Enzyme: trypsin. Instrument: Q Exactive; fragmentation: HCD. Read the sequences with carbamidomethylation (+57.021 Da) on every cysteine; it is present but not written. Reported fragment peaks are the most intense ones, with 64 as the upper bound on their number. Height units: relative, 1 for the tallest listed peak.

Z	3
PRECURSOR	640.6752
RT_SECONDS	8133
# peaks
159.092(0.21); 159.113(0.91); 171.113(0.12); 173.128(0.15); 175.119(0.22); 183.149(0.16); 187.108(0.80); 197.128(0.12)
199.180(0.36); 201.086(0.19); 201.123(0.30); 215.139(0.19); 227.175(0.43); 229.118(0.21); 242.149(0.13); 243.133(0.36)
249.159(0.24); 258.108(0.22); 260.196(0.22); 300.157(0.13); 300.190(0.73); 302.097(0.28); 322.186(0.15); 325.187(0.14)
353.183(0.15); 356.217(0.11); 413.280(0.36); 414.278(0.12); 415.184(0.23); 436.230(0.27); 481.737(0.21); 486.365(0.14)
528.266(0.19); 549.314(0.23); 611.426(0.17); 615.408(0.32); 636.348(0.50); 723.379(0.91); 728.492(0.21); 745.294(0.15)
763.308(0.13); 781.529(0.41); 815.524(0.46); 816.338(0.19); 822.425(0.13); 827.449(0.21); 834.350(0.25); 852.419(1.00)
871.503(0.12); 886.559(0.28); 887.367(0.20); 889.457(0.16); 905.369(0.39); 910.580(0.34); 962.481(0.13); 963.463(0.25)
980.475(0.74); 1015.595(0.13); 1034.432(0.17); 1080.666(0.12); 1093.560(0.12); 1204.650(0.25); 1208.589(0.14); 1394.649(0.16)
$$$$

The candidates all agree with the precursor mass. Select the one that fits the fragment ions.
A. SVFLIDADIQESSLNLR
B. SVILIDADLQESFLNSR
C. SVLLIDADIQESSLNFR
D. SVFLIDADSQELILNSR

C, peptide SVLLIDADIQESSLNFR.

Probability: 0.99
Assignments:
y7 852.419
y6 723.379
a2 159.113
b2 187.108
y8 980.475
b3 300.190
y5 636.348
int(LL) 227.175
b4 413.280
int(LL-28) 199.180
int(SL) 201.123
int(DAD) 302.097
y3 436.230
y8-17 963.463
int(IDAD) 415.184
y4 549.314
int(QE) 258.108
y1 175.119
y8-18^2 481.737
b8 827.449
int(ID) 229.118
y12 1394.649
int(SL-28) 173.128
y6-18^2 353.183
y2 322.186
y10 1208.589
int(IDA) 300.157
int(IQ) 242.149
y9 1093.560
Probable co-eluting peptide: EGYHFEAAEASLELLIK, charge 3, m/z 640.66; its peaks: y2 260.196, y4 486.365, y5 615.408, y6 728.492, b6 763.308, y7 815.524, y8 886.559, y9 1015.595